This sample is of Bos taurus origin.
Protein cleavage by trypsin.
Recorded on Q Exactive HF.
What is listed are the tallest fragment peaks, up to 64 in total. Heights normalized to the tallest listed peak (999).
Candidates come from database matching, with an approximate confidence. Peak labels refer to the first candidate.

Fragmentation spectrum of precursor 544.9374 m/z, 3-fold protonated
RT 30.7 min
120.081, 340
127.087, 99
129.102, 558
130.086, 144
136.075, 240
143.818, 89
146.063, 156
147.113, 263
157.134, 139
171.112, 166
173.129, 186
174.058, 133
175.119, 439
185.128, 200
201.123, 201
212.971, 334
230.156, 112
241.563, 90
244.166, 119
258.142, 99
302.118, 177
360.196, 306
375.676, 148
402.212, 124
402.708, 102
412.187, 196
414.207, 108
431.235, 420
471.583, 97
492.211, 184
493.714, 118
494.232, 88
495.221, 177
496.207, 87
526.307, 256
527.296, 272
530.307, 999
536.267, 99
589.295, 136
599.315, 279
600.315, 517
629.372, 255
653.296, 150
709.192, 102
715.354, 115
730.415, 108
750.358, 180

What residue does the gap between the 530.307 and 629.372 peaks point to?
For a gap of 99.065, the match is valine (V), with residue mass 99.068.

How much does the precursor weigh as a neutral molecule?
1631.790 Da, obtained as 3 × (m/z − 1.00728).

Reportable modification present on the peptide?
No, there is none to report.

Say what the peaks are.
120.081 [Imm-F], 175.119 [y_1], 360.196 [y_3], 414.207 [y_4-NH3], 431.235 [y_4], 492.211 [b_4], 530.307 [y_5], 629.372 [y_6], 730.415 [y_7]

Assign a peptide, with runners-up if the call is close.
FSQEPADQTVVAGQR
Confidence: 99%